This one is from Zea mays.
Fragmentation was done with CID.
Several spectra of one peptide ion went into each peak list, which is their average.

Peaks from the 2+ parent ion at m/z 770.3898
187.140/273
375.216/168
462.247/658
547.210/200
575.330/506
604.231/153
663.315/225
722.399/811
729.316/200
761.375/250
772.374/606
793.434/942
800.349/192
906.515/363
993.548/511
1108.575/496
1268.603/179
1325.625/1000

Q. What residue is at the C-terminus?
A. Lysine, symbol K.

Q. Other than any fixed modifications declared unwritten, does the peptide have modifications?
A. Yes, report carbamidomethylation on C4.

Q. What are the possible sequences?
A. TIGC(cam)DSLAFLSLDK (confidence 99%)

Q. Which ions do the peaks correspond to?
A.
- a2, 187.140
- y3, 375.216
- y4, 462.247
- b5, 547.210
- y5, 575.330
- y12^2, 663.315
- y6, 722.399
- b7-18, 729.316
- p-18^2, 761.375
- y7, 793.434
- b8-18, 800.349
- y8, 906.515
- y9, 993.548
- y10, 1108.575
- y11, 1268.603
- y12, 1325.625

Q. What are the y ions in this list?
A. y3, y4, y5, y6, y7, y8, y9, y10, y11 and y12.

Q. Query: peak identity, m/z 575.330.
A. It is y5 at m/z 575.330: the last 5 residues (LSLDK), charge 1+.

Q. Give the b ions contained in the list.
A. b5.